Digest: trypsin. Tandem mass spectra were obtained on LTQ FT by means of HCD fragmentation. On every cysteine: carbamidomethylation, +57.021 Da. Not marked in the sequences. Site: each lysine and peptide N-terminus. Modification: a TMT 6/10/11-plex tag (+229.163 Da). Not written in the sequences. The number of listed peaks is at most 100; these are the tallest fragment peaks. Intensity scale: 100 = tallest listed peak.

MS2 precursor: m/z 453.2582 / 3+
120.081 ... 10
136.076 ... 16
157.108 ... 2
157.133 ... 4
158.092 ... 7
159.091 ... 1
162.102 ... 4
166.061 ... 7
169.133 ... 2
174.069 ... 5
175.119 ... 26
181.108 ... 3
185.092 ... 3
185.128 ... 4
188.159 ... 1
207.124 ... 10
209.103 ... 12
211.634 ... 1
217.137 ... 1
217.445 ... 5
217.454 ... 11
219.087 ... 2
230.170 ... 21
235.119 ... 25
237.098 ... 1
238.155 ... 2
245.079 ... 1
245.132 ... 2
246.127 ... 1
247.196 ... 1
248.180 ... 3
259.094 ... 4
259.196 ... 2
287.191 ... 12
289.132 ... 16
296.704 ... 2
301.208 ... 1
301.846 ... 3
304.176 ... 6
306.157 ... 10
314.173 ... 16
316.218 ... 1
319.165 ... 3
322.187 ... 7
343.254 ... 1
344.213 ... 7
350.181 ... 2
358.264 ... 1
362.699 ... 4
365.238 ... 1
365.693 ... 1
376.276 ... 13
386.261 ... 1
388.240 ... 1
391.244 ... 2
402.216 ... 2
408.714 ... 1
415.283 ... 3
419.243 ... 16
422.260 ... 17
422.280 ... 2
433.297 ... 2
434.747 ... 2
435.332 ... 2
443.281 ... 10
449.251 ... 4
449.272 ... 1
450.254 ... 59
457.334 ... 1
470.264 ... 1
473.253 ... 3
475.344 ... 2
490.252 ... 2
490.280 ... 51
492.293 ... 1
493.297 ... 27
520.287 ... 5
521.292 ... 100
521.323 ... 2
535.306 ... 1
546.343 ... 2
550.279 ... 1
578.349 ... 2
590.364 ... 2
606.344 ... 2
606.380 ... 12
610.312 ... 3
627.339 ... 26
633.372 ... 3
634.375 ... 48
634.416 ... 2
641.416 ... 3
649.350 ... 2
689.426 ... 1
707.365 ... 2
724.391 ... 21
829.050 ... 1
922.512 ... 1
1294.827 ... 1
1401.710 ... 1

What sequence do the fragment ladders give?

The precursor ion (m/z 453.2582, charge 3+) has a neutral mass of 1356.753 Da.

Reading the y ions from the C-terminus, with water plus a proton (19.018) as the start:
y1 175.119: +156.101 = R
y2 306.157: +131.038 = M
y3 419.243: +113.086 = L/I
y4 490.280: +71.037 = A
y5 627.339: +137.059 = H
y6 724.391: +97.052 = P
The gap from the last y ion to the whole peptide (MH+) is 633.37, which corresponds to a stretch of undetermined residues

Here is the b series, read from the N-terminus and starting from a proton (1.007):
b1 287.191: +286.184 = G with the terminal +229.16
b2 450.254: +163.063 = Y
b3 521.292: +71.038 = A
b4 634.375: +113.083 = L/I

The match is the peptide GYALPHAIMR. Its calculated mass is 1356.754 Da. The steps do not tell L from I, so the letters chosen there are not shown by the ladders.

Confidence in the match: 0.99
Fragment annotation: [(175.119, "y1"), (306.157, "y2"), (419.243, "y3"), (490.280, "y4"), (627.339, "y5"), (314.173, "y5^2+"), (724.391, "y6"), (362.699, "y6^2+"), (287.191, "b1"), (450.254, "b2"), (521.292, "b3"), (634.375, "b4"), (434.747, "b6^2+"), (470.264, "b7^2+"), (157.108, "y1-18"), (158.092, "y1-17"), (289.132, "y2-17"), (402.216, "y3-17"), (473.253, "y4-17"), (610.312, "y5-17"), (707.365, "y6-17"), (259.196, "a1"), (422.260, "a2"), (493.297, "a3"), (606.380, "a4"), (157.133, "int. AL-28"), (181.108, "int. HA-28"), (185.128, "int. AL"), (207.124, "int. PH-28"), (209.103, "int. HA"), (217.137, "int. IM-28"), (235.119, "int. PH"), (245.132, "int. IM"), (322.187, "int. HAI"), (550.279, "int. PHAIM"), (136.076, "immonium Y"), (230.170, "tag ion")]